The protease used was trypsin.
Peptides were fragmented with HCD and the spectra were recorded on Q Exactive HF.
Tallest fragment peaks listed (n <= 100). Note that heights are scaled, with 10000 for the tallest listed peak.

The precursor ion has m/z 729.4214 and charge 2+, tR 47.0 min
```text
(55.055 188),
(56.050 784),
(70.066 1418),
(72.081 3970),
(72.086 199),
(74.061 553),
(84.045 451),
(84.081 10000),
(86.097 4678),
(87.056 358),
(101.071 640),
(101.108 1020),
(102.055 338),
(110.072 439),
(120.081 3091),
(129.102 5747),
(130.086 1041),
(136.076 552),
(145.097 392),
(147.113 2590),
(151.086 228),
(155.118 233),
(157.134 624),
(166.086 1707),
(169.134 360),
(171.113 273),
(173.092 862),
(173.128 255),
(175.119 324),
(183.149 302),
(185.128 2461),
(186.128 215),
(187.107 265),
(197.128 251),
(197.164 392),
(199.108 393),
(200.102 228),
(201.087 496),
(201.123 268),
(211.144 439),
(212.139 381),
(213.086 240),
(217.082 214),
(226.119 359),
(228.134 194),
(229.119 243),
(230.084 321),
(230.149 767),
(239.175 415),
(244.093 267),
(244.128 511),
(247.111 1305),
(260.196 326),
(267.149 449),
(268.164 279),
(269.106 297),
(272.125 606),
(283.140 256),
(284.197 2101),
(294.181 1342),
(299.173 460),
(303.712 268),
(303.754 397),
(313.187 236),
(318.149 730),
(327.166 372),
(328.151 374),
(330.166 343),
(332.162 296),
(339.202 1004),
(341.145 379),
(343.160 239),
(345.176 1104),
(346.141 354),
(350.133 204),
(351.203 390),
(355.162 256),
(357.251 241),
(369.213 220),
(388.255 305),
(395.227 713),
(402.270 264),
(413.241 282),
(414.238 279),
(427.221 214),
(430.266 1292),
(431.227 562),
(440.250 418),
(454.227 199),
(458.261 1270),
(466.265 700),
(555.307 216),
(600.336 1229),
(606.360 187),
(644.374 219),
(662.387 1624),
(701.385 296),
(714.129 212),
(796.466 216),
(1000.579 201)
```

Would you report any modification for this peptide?
No.

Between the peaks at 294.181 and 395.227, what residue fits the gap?
The residue mass of threonine (T) is 101.048, which matches the gap of 101.046.

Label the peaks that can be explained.
* 147.113 = y1
* 294.181 = y2
* 395.227 = y3
* 466.265 = y4
* 662.387 = y6
* 1000.579 = y9
* 230.149 = b2
* 345.176 = b3
* 458.261 = b4
* 555.307 = b5
* 129.102 = y1-H2O
* 130.086 = y1-NH3
* 644.374 = y6-H2O
* 212.139 = b2-H2O
* 327.166 = b3-H2O
* 328.151 = b3-NH3
* 440.250 = b4-H2O
* 101.108 = a1
* 430.266 = a4
* 268.164 = int. PVA
* 330.166 = int. TDL
* 339.202 = int. PLQ
* 369.213 = int. PVAT
* 427.221 = int. TDLP
* 606.360 = int. PLQPVA
* 70.066 = imm P
* 72.081 = imm V
* 74.061 = imm T
* 84.045 = imm Q-NH3
* 84.081 = imm K-NH3
* 86.097 = imm L/I
* 101.071 = imm Q
* 120.081 = imm F

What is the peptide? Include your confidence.
KTDLPLQPVATFK
Reliability: confident
Alternatives: none

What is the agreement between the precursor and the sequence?
The m/z calculates to 729.4218, so the error is -0.5 ppm.